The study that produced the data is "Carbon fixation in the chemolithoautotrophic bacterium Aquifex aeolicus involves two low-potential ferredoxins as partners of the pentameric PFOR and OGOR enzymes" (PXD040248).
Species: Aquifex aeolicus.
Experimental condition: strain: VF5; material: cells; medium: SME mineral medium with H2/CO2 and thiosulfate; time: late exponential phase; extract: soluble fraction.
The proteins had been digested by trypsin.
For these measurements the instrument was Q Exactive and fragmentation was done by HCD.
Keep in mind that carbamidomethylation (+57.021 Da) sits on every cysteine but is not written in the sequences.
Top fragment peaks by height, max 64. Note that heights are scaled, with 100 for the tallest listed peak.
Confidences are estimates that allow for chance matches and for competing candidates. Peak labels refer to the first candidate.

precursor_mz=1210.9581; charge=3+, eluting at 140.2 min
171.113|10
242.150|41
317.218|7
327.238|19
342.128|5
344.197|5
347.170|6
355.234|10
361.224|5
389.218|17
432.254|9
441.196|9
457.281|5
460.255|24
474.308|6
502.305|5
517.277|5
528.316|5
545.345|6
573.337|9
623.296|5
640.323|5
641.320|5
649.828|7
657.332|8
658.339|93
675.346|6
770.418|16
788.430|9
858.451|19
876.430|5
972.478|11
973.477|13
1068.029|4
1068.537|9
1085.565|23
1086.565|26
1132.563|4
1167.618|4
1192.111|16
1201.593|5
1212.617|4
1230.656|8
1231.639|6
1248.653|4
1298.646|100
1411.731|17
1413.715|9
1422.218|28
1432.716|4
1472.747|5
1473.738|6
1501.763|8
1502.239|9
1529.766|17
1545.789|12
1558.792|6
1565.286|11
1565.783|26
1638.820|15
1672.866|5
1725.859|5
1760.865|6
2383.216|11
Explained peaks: 317.218 is y3, 658.339 is y6, 858.451 is y8, 973.477 is y9, 1086.565 is y10, 1201.593 is y11, 1298.646 is y12, 649.828 is y12++, 1411.731 is y13, 1558.792 is y14, 2383.216 is y21, 1192.111 is y21++, 1422.218 is y25++, 1472.747 is y26++, 1529.766 is y28++, 1565.286 is y29++, 1638.820 is y30++, 171.113 is b2, 242.150 is b3, 355.234 is b4, 502.305 is b5, 573.337 is b6, 788.430 is b9, 1248.653 is b13, 640.323 is y6-H2O, 641.320 is y6-NH3, 1413.715 is y25-NH3++, 770.418 is b9-H2O, 1230.656 is b13-H2O, 327.238 is a4, 474.308 is a5, 545.345 is a6, 342.128 is PED internal, 389.218 is GAIF internal, 441.196 is PDLD internal, 1565.783 is y29++ isotope
Candidates, best first: {"IGAIFAGGTPYTVPLKEENNFLPDLDSIPEDVAK": "99%"}
Elemental formula: C166H256N38O53
Theoretical neutral mass: 3629.8505 Da
Mass error: +0.5 ppm
Intensity explained: 75%
Bond coverage: 17 of 33
Protein: LL-diaminopimelate aminotransferase (dapL, O66630)
Species: Aquifex aeolicus